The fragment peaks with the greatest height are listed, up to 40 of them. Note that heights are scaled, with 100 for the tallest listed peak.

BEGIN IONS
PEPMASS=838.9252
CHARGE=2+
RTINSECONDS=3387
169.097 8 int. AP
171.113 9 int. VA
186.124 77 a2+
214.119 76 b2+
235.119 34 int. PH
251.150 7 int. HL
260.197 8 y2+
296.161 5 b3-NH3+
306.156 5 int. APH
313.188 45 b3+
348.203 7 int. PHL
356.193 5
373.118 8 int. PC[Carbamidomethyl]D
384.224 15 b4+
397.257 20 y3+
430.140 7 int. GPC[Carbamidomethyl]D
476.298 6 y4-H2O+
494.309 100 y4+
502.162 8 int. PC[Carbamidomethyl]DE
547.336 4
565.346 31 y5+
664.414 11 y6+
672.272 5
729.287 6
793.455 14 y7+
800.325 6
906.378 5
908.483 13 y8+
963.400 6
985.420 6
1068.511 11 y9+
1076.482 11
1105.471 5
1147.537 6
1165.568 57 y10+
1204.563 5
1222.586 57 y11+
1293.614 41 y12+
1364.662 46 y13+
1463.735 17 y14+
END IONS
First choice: NVVAAGPC[Carbamidomethyl]DEVAPHLK, probability 0.99
Mods: carbamidomethylation on C8
Formula: C72H117N21O23S
Error: +0.4 ppm
Bond coverage: 13 of 15
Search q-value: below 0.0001
From protein: Uncharacterized protein (g.16568, A0A1B6FXV3)
Location: 139-154
Measured neutral mass: 1675.836 Da
Order taken from the database: N1-V2, L15-K16

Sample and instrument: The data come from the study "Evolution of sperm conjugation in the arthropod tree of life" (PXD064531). Experimental condition: organism: Cuerna striata; material: spermatostyles (pooled from several males); extract: SDS-PAGE gel slice, in-gel tryptic digest; fraction: gel slice 4. The peptides come from proteins digested with trypsin. Run on Orbitrap Fusion Lumos.